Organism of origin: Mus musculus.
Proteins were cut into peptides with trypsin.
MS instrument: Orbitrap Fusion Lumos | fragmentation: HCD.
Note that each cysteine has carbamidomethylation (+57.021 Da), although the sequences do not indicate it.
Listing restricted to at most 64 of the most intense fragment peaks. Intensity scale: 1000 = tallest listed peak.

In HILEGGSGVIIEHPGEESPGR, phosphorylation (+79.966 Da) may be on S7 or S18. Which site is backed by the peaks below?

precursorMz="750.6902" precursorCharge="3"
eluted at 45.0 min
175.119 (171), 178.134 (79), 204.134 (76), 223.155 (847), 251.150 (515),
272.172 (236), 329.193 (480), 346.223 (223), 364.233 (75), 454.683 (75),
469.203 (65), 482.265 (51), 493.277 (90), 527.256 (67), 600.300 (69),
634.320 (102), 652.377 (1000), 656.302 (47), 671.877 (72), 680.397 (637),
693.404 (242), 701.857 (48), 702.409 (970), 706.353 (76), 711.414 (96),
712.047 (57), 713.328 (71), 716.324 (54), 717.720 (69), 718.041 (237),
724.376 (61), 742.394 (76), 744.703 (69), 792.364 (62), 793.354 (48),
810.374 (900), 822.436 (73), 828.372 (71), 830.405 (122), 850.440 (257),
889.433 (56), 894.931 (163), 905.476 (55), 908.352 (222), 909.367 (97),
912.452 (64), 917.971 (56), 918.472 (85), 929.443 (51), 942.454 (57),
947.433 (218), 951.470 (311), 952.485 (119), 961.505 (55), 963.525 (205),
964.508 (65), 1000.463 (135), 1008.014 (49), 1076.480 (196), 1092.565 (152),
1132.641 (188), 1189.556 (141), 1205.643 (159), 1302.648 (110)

S18 fits b9 at 850.440, y8 at 908.352 and b10 at 963.525; the alternative, S7, fails to. The residue carrying it is S18: HILEGGSGVIIEHPGEES[+79.9663]PGR.

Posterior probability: 99%
Explained peaks: 175.119 [y1], 223.155 [a2], 251.150 [b2], 329.193 [y3], 346.223 [b3-H2O], 364.233 [b3], 454.683 [y8(2+)], 482.265 [b10(2+)], 493.277 [b4], 527.256 [y5-H3PO4], 656.302 [y6-H3PO4], 810.374 [y8-H3PO4], 830.405 [y17-H3PO4(2+)], 850.440 [b9], 894.931 [y18-H3PO4(2+)], 908.352 [y8], 912.452 [b18-H3PO4(2+)], 947.433 [y9-H3PO4], 951.470 [y19-H3PO4(2+)], 963.525 [b10], 1000.463 [y19(2+)], 1008.014 [y20-H3PO4(2+)], 1076.480 [y10-H3PO4], 1189.556 [y11-H3PO4], 1205.643 [b12], 1302.648 [y12-H3PO4]